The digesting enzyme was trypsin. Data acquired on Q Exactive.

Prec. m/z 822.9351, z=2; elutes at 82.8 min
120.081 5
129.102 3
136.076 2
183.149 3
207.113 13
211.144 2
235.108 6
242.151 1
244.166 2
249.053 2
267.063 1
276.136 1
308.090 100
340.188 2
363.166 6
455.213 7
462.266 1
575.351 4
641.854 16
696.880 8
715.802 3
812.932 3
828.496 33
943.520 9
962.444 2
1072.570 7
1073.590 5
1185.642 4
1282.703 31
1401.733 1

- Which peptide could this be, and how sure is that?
  SFQPLEDPGVLSVTR
ID confidence: firm

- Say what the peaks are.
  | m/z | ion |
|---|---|
| 462.27 | y4 |
| 575.35 | y5 |
| 828.50 | y8 |
| 943.52 | y9 |
| 1072.57 | y10 |
| 1185.64 | y11 |
| 1282.70 | y12 |
| 641.85 | y12++ |
| 235.11 | b2 |
| 363.17 | b3 |
| 696.88 | y13-H2O++ |
| 207.11 | a2 |
| 183.15 | int. PL-CO |
| 211.14 | int. PL |
| 276.14 | int. FQ |
| 340.19 | int. PLE |
| 455.21 | int. PLED |
| 120.08 | F immonium |